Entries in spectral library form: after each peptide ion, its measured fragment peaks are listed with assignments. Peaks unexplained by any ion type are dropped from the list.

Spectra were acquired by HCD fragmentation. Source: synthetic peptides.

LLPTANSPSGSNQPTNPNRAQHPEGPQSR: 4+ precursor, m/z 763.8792
m/z 110.072 intensiteit 9 "H immonium" | m/z 171.113 intensiteit 18 "internal-PT-CO" | m/z 175.119 intensiteit 5 "y1" | m/z 181.097 intensiteit 17 "internal-PT-H2O" | m/z 199.108 intensiteit 20 "internal-PT"
m/z 199.180 intensiteit 25 "a2" | m/z 227.176 intensiteit 8 "b2" | m/z 252.134 intensiteit 16 "internal-PTA-H2O" | m/z 270.145 intensiteit 8 "internal-PTA" | m/z 384.189 intensiteit 9 "internal-PTAN"
m/z 385.693 intensiteit 17 "y7++" | m/z 471.220 intensiteit 10 "internal-PTANS" | m/z 544.284 intensiteit 35 "y5" | m/z 571.249 intensiteit 7 "internal-PSGSNQ" | m/z 595.961 intensiteit 7 "y16+++"
m/z 596.296 intensiteit 9 "y16+++ isotope" | m/z 673.328 intensiteit 9 "y6" | m/z 737.370 intensiteit 29 "y13++" | m/z 770.379 intensiteit 44 "y7" | m/z 786.044 intensiteit 16 "y22+++"
m/z 794.389 intensiteit 15 "y14++" | m/z 844.914 intensiteit 14 "y15++" | m/z 884.432 intensiteit 6 "y16-H2O++" | m/z 884.930 intensiteit 17 "y16-NH3++" | m/z 893.441 intensiteit 100 "y16++"
m/z 907.434 intensiteit 7 "y8" | m/z 948.958 intensiteit 10 "y17-NH3++" | m/z 957.471 intensiteit 8 "y17++" | m/z 1014.493 intensiteit 8 "y18++" | m/z 1086.519 intensiteit 11 "y20++"
m/z 1130.040 intensiteit 13 "y21++" | m/z 1170.057 intensiteit 6 "y22-NH3++" | m/z 1178.568 intensiteit 28 "y22++"
Certainty: 0.99

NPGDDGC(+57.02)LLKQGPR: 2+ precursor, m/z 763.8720
m/z 329.192 intensiteit 10 "y3" | m/z 384.150 intensiteit 6 "b4" | m/z 385.136 intensiteit 6 "internal-PGDD" | m/z 457.250 intensiteit 12 "y4" | m/z 499.179 intensiteit 9 "b5"
m/z 514.786 intensiteit 8 "y9++" | m/z 585.344 intensiteit 8 "y5" | m/z 658.323 intensiteit 36 "y12++" | m/z 698.432 intensiteit 6 "y6" | m/z 706.850 intensiteit 84 "y13++"
m/z 754.872 intensiteit 46 "precursor-H2O++" | m/z 755.362 intensiteit 100 "precursor-NH3++" | m/z 1028.566 intensiteit 15 "y9" | m/z 1143.595 intensiteit 15 "y10" | m/z 1315.638 intensiteit 11 "y12"
Certainty: 0.99

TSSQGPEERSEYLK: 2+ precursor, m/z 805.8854
m/z 129.102 intensiteit 21 "y1-H2O" | m/z 130.086 intensiteit 13 "y1-NH3" | m/z 147.113 intensiteit 40 "y1" | m/z 189.086 intensiteit 9 "b2" | m/z 258.108 intensiteit 7 "b3-H2O"
m/z 260.197 intensiteit 32 "y2" | m/z 386.166 intensiteit 8 "b4-H2O" | m/z 404.177 intensiteit 10 "b4" | m/z 423.259 intensiteit 20 "y3" | m/z 461.198 intensiteit 9 "b5"
m/z 575.790 intensiteit 7 "y9++" | m/z 604.303 intensiteit 13 "y10++" | m/z 659.815 intensiteit 12 "y11-NH3++" | m/z 667.287 intensiteit 10 "b12-H2O++" | m/z 668.330 intensiteit 27 "y11++"
m/z 676.293 intensiteit 31 "b12++" | m/z 687.290 intensiteit 8 "b7" | m/z 703.338 intensiteit 7 "y12-NH3++" | m/z 711.846 intensiteit 83 "y12++" | m/z 723.828 intensiteit 7 "b13-H2O++"
m/z 732.835 intensiteit 20 "b13++" | m/z 755.364 intensiteit 25 "y13++" | m/z 795.433 intensiteit 17 "y6" | m/z 796.883 intensiteit 89 "precursor-H2O++" | m/z 797.378 intensiteit 100 "precursor-NH3++"
m/z 924.475 intensiteit 18 "y7" | m/z 1150.574 intensiteit 24 "y9" | m/z 1188.510 intensiteit 42 "b11" | m/z 1190.571 intensiteit 7 "y10-NH3" | m/z 1207.595 intensiteit 48 "y10"
m/z 1351.576 intensiteit 39 "b12" | m/z 1436.668 intensiteit 10 "a13" | m/z 1464.657 intensiteit 64 "b13"
Certainty: 0.99